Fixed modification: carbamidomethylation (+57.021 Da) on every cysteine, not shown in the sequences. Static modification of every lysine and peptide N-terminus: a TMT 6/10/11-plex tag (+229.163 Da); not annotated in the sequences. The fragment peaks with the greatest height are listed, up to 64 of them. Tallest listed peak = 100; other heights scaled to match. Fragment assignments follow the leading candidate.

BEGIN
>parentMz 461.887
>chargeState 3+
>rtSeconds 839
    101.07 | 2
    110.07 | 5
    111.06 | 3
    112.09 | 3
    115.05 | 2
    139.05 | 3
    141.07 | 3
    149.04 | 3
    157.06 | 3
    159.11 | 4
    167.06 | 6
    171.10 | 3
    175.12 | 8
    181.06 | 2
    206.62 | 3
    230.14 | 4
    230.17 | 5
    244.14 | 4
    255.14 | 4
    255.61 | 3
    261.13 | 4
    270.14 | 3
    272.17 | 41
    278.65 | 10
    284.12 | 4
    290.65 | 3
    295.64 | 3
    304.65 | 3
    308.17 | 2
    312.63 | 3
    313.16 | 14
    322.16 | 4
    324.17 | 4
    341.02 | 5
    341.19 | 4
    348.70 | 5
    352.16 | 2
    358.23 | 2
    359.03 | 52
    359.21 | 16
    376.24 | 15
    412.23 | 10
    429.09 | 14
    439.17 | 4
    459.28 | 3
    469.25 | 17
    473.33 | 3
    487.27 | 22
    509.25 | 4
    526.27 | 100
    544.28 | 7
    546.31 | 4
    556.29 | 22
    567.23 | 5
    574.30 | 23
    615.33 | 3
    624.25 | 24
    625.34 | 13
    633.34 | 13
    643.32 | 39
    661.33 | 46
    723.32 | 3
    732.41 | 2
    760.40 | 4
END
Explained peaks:
101.07: imm. Q
112.09: imm. R-NH3
115.05: int(GG)
171.10: y3-H3PO4++
175.12: y1
206.62: y4-H3PO4++
230.17: tag ion
255.14: y2-NH3
255.61: y4++
272.17: y2
284.12: y5++
312.63: y6++
341.19: y3-H3PO4
359.21: b1
412.23: y4-H3PO4
439.17: y3
459.28: a2
469.25: y5-H3PO4
487.27: b2
526.27: y6-H3PO4
546.31: a3
556.29: b3-H2O
567.23: y5
574.30: b3
624.25: y6
625.34: y7-H3PO4
633.34: a4
643.32: b4-H2O
661.33: b4
723.32: y7
732.41: a5
760.40: b5
Possible identities: {"EQSSVGGAS(ph)PR": "99%"}
Monoisotopic mass: 1382.6394 Da
Share of listed intensity explained: 69%
Bonds covered: 10 of 10
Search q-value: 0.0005
Taxon: Danio rerio
Observed mass: 1382.639 Da

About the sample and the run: Organism: Danio rerio. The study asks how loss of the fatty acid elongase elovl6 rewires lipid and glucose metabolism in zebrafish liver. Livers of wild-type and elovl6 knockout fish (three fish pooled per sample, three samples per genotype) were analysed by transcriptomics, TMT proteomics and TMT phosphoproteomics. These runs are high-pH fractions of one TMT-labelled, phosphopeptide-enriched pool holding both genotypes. Recorded for this sample: material: liver; extract: IMAC phosphopeptide enrichment; tmt mix: wild type and elovl6 knockout livers. Proteolytic enzyme: trypsin. Instrument = Q Exactive Plus; fragmentation = HCD.